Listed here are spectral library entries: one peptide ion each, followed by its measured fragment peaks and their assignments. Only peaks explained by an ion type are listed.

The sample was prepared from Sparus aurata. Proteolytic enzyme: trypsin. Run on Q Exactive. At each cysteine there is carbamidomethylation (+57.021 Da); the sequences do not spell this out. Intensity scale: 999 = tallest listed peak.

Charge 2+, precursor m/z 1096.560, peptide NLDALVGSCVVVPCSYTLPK
- Mz=200.139 | intensity=75 | ann=a2
- Mz=226.154 | intensity=89 | ann=y2-H2O
- Mz=228.134 | intensity=139 | ann=b2
- Mz=244.165 | intensity=109 | ann=y2
- Mz=300.156 | intensity=124 | ann=internal-LDA
- Mz=343.160 | intensity=150 | ann=b3
- Mz=414.197 | intensity=494 | ann=b4
- Mz=510.253 | intensity=83 | ann=b5-NH3
- Mz=527.281 | intensity=152 | ann=b5
- Mz=626.349 | intensity=95 | ann=b6
- Mz=722.314 | intensity=118 | ann=internal-PCSYTL
- Mz=965.474 | intensity=999 | ann=y8
- Mz=1064.540 | intensity=220 | ann=y9
- Mz=1128.577 | intensity=100 | ann=b11
- Mz=1163.615 | intensity=107 | ann=y10
- Mz=1164.611 | intensity=113 | ann=y10 isotope
- Mz=1262.679 | intensity=126 | ann=y11
- Mz=1509.734 | intensity=100 | ann=y13
- Mz=1566.766 | intensity=364 | ann=y14
- Mz=1665.833 | intensity=182 | ann=y15
Estimated probability: 99%

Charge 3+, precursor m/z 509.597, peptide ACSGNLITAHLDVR
- Mz=110.072 | intensity=167 | ann=immonium H
- Mz=133.043 | intensity=113 | ann=immonium C(cam)
- Mz=175.119 | intensity=202 | ann=y1
- Mz=204.080 | intensity=195 | ann=a2
- Mz=232.075 | intensity=132 | ann=b2
- Mz=259.103 | intensity=187 | ann=internal-SGN
- Mz=274.187 | intensity=999 | ann=y2
- Mz=285.155 | intensity=91 | ann=internal-GNL
- Mz=372.187 | intensity=216 | ann=y3-NH3
- Mz=389.212 | intensity=112 | ann=y3
- Mz=502.298 | intensity=85 | ann=y4
- Mz=639.352 | intensity=142 | ann=y5
- Mz=710.393 | intensity=147 | ann=y6
- Mz=811.443 | intensity=539 | ann=y7
- Mz=924.523 | intensity=262 | ann=y8
Estimated probability: 99%

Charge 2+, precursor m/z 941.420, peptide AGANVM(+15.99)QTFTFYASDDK
- Mz=243.109 | intensity=425 | ann=internal-GAN
- Mz=262.139 | intensity=474 | ann=y2
- Mz=314.145 | intensity=778 | ann=b4
- Mz=396.187 | intensity=413 | ann=b5-NH3
- Mz=464.197 | intensity=541 | ann=y4
- Mz=496.250 | intensity=298 | ann=b6-CH4SO
- Mz=535.236 | intensity=879 | ann=y5
- Mz=698.297 | intensity=999 | ann=y6
- Mz=735.315 | intensity=302 | ann=y12++
- Mz=845.367 | intensity=414 | ann=y7
- Mz=946.412 | intensity=889 | ann=y8
- Mz=1093.474 | intensity=862 | ann=y9
- Mz=1194.528 | intensity=783 | ann=y10
- Mz=1305.563 | intensity=397 | ann=y11-NH3
- Mz=1322.588 | intensity=463 | ann=y11
- Mz=1405.625 | intensity=378 | ann=y12-CH4SO
Estimated probability: 99%